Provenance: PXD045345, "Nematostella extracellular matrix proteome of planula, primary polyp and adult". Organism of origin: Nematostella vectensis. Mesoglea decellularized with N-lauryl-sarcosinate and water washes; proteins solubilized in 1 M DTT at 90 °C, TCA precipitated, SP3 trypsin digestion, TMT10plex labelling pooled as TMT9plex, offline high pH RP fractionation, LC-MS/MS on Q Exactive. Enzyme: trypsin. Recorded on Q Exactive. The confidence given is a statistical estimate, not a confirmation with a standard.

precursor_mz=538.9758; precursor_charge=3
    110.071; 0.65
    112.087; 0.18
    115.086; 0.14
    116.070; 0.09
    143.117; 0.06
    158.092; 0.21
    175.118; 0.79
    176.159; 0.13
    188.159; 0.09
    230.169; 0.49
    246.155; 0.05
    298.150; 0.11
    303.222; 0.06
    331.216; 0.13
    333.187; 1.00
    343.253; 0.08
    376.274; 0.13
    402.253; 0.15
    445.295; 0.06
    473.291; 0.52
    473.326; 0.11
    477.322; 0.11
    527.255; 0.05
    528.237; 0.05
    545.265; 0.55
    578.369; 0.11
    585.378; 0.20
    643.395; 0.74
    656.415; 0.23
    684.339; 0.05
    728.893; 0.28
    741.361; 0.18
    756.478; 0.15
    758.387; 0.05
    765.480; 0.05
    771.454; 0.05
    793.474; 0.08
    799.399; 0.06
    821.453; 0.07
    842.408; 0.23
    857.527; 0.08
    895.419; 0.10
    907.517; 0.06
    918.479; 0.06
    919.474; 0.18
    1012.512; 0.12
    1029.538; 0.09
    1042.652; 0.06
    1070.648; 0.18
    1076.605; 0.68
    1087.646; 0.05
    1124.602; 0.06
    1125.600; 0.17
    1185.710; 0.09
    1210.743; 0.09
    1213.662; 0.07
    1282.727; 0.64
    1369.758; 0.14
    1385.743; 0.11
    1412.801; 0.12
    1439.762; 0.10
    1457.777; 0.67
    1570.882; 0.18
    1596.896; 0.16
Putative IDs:
1. (+229.16)-TAALGLTGRPN(+0.98)SAR 98%
Elemental formula: C65[13C]4H120N21[15N]O22
Precursor error: +0.2 ppm
Cleavages seen: 11 of 13
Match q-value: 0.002
Residues whose order the peaks leave open: G8-R9, P10-N11
Peak assignments: 333.187: y3 | 175.118: y1 | 643.395: b5 | 1282.727: b11 | 545.265: y5 | 473.291: b3 | 230.169: whole tag | 842.408: y8-NH3 | 158.092: y1-NH3 | 741.361: y7-NH3 | 112.087: R-NH3 immonium | 1070.648: b9 | 1125.600: y11-NH3 | 402.253: b2 | 756.478: b6 | 1369.758: b12 | 331.216: b1 | 1012.512: y10-NH3 | 1029.538: y10 | 857.527: b7 | 1213.662: y12 | 1042.652: a9 | 445.295: a3 | 303.222: a1 | 527.255: y5-H2O | 528.237: y5-NH3 | 684.339: y6-NH3 | 246.155: y2 | 758.387: y7